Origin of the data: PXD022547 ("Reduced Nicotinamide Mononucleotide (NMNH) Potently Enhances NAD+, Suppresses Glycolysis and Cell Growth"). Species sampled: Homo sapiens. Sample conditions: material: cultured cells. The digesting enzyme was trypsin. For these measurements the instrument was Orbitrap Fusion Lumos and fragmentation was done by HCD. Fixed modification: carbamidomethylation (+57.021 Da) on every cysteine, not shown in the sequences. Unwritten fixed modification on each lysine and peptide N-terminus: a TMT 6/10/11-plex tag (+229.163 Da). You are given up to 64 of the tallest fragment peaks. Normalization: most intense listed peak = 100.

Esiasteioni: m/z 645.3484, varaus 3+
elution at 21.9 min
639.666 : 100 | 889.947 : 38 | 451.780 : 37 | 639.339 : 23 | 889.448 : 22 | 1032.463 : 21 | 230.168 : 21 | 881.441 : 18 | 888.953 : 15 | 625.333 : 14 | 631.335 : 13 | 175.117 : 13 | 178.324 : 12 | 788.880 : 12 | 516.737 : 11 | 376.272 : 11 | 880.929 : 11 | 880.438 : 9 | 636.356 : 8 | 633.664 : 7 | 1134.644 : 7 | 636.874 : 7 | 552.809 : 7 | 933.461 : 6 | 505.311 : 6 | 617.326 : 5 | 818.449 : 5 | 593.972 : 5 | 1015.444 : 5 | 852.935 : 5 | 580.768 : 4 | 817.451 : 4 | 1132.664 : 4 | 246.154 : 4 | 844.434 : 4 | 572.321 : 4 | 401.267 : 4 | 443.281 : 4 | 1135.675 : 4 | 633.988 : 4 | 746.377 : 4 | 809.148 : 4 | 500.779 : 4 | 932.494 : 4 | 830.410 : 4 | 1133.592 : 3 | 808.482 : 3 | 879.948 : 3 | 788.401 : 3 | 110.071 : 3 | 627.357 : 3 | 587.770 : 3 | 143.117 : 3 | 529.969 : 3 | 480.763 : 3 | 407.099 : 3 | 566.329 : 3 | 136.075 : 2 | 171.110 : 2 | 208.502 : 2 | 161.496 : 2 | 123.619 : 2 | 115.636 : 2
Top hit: GREEESDQIREK
Est. probability: 99%
PTMs: only the fixed ones
Elemental formula: C74[13C]8H138N22[15N]2O29
Explained intensity: 47%
Bond coverage: 8 of 11
Taxon: Homo sapiens
Neutral mass: 1933.023 Da
Residues the ladder does not order: G1-R2, S6-D7, I9-R10
Annotated peaks:
639.666 : 100 [precursor-NH3^3] | 889.947 : 38 [?] | 451.780 : 37 [y5^2] | 639.339 : 23 [precursor-H2O^3] | 889.448 : 22 [?] | 1032.463 : 21 [b7] | 230.168 : 21 [intact tag] | 881.441 : 18 [?] | 888.953 : 15 [?] | 625.333 : 14 [?] | 631.335 : 13 [?] | 175.117 : 13 [?] | 178.324 : 12 [?] | 788.880 : 12 [?] | 516.737 : 11 [b7^2] | 376.272 : 11 [y1] | 880.929 : 11 [?] | 880.438 : 9 [?] | 636.356 : 8 [?] | 633.664 : 7 [?] | 1134.644 : 7 [?] | 636.874 : 7 [?] | 552.809 : 7 [y7^2] | 933.461 : 6 [?] | 505.311 : 6 [y2] | 617.326 : 5 [y8^2] | 818.449 : 5 [?] | 593.972 : 5 [?] | 1015.444 : 5 [b7-NH3] | 852.935 : 5 [?] | 580.768 : 4 [b8^2] | 817.451 : 4 [?] | 1132.664 : 4 [?] | 246.154 : 4 [?] | 844.434 : 4 [?] | 572.321 : 4 [b3] | 401.267 : 4 [?] | 443.281 : 4 [b2] | 1135.675 : 4 [?] | 633.988 : 4 [?] | 746.377 : 4 [y10^2] | 809.148 : 4 [?] | 500.779 : 4 [y6-NH3^2] | 932.494 : 4 [?] | 830.410 : 4 [b5] | 1133.592 : 3 [?] | 808.482 : 3 [?] | 879.948 : 3 [?] | 788.401 : 3 [?] | 110.071 : 3 [?] | 627.357 : 3 [?] | 587.770 : 3 [?] | 143.117 : 3 [?] | 529.969 : 3 [?] | 480.763 : 3 [?] | 407.099 : 3 [?] | 566.329 : 3 [?] | 136.075 : 2 [?] | 171.110 : 2 [?] | 208.502 : 2 [?] | 161.496 : 2 [?] | 123.619 : 2 [?] | 115.636 : 2 [?]